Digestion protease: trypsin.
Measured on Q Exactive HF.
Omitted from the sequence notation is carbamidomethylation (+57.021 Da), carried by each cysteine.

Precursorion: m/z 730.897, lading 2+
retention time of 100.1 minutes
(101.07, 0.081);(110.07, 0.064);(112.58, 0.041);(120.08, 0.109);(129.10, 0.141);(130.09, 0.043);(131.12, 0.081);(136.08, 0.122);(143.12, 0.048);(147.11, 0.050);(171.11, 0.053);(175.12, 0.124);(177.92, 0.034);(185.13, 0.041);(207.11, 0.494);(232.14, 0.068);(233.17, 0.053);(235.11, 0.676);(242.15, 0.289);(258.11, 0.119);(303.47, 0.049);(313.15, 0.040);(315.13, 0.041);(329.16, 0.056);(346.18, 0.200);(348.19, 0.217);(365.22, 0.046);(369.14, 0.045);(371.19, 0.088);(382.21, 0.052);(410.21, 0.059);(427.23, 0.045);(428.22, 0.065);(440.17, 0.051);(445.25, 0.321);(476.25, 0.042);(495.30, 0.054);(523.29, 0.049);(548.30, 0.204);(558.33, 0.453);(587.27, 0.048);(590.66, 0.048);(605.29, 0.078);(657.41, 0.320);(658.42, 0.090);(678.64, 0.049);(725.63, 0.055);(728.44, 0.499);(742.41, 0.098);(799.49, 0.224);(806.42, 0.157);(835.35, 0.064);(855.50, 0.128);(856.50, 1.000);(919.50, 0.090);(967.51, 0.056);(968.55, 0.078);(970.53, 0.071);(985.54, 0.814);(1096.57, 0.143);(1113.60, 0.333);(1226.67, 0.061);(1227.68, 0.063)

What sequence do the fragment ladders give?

The neutral mass of the precursor (m/z 730.897, 2+) is 1459.779 Da.

y ladder (C-terminus first), start = water + proton (19.018):
y1 175.12: +156.10 = R
y2 232.14: +57.02 = G
y3 346.18: +114.04 = N
y4 445.25: +99.07 = V
y5 558.33: +113.08 = L/I
y6 657.41: +99.08 = V
y7 728.44: +71.03 = A
y8 799.49: +71.05 = A
y9 856.50: +57.01 = G
y10 985.54: +129.04 = E
y11 1113.60: +128.06 = Q
y12 1226.67: +113.07 = L/I
From the final y ion to the whole peptide (MH+): 234.12 = a gap consistent with A + Y, or F + S, or H + P

b ladder (N-terminus first), start = proton (1.007):
b2 235.11: +234.10 = a gap consistent with A + Y, or F + S, or H + P
b3 348.19: +113.08 = L/I
b4 476.25: +128.06 = Q
b5 605.29: +129.04 = E

Together the steps give (234.10 Da)LQEGAAVLVNGR, with each open stretch written as its mass. Mass does not tell L from I, so L stands for either.

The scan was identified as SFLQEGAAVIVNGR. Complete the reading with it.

Gap 234.10 -> SF (234.100)
Total: 1459.778 Da calculated, 1459.779 Da from the precursor.

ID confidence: firm
Peak identities: 175.12 [y1+], 232.14 [y2+], 346.18 [y3+], 445.25 [y4+], 558.33 [y5+], 657.41 [y6+], 728.44 [y7+], 799.49 [y8+], 856.50 [y9+], 985.54 [y10+], 1113.60 [y11+], 1226.67 [y12+], 235.11 [b2+], 348.19 [b3+], 476.25 [b4+], 605.29 [b5+], 329.16 [y3-NH3+], 428.22 [y4-NH3+], 967.51 [y10-H2O+], 1096.57 [y11-NH3+], 548.30 [y11-H2O++], 587.27 [b5-H2O+], 207.11 [a2+], 143.12 [internal AV-CO], 171.11 [internal AV], 242.15 [internal LQ], 258.11 [internal QE], 315.13 [internal QEG], 371.19 [internal LQE], 101.07 [immonium Q], 120.08 [immonium F], 1227.68 [y12+ isotope]